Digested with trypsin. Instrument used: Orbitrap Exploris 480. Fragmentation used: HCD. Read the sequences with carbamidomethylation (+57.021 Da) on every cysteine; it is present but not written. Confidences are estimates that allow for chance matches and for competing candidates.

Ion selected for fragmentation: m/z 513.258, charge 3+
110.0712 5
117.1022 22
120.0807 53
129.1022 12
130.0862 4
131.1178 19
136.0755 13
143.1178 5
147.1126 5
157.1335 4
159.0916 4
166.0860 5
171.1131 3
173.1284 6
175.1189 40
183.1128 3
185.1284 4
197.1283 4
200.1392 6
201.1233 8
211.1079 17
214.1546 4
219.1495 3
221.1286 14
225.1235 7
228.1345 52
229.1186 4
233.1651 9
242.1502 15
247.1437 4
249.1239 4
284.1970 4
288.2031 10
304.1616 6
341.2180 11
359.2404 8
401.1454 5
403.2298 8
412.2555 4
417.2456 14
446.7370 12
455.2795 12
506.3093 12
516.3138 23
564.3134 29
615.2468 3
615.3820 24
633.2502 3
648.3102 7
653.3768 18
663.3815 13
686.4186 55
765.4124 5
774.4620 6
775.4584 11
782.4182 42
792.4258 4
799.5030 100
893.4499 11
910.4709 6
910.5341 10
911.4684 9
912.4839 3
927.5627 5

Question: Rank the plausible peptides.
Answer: EKMEDLEVFIER
Est. probability: 0.98
Runners-up: n/a

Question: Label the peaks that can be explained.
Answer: Imm-F 120.0807; y1 175.1189; y2 304.1616; y3 417.2456; y4 564.3134; b5-H2O 615.2468; b5 633.2502; y5 663.3815; y6 792.4258

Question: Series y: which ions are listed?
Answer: y1, y2, y3, y4, y5 and y6.